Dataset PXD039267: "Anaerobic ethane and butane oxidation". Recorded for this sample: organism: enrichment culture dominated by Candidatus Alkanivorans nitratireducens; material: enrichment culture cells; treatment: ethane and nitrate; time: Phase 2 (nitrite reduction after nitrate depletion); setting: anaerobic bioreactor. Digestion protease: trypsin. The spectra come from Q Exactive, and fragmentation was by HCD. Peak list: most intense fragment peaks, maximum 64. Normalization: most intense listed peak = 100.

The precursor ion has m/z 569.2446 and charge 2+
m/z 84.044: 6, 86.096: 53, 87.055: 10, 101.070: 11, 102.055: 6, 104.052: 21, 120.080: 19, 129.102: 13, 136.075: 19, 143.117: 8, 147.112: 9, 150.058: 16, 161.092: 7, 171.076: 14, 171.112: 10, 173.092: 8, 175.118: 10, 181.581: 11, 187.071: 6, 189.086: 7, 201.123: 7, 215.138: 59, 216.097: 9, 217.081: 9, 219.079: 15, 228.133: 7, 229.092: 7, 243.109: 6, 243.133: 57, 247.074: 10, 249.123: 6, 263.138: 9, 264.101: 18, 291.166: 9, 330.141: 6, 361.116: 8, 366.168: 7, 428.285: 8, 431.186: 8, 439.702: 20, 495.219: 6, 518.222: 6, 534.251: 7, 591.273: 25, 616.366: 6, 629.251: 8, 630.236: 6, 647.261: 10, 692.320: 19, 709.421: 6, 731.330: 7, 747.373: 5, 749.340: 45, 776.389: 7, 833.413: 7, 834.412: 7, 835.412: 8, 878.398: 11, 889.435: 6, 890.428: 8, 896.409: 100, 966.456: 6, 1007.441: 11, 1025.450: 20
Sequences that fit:
* TSQNSELNNM	secure
Modifications: none
Calculated mass: 1136.4768 Da
Backbone bonds with an ion: 6 of 9
Observed mass: 1136.475 Da
Specificity: one end was not made by the enzyme
Order not fixed by the main ion series: T1-S2, Q3-N4, L7-N8
Assigned peaks:
84.04,immonium E-H2O
86.10,immonium L/I
87.06,immonium N
101.07,immonium Q
102.06,immonium E
104.05,immonium M
150.06,y1
161.09,a2
171.08,b2-H2O
189.09,b2
247.07,y2-NH3
264.10,y2
330.14,int. SQN
361.12,y3-NH3
431.19,b4
518.22,b5
629.25,b6-H2O
630.24,b6-NH3
647.26,b6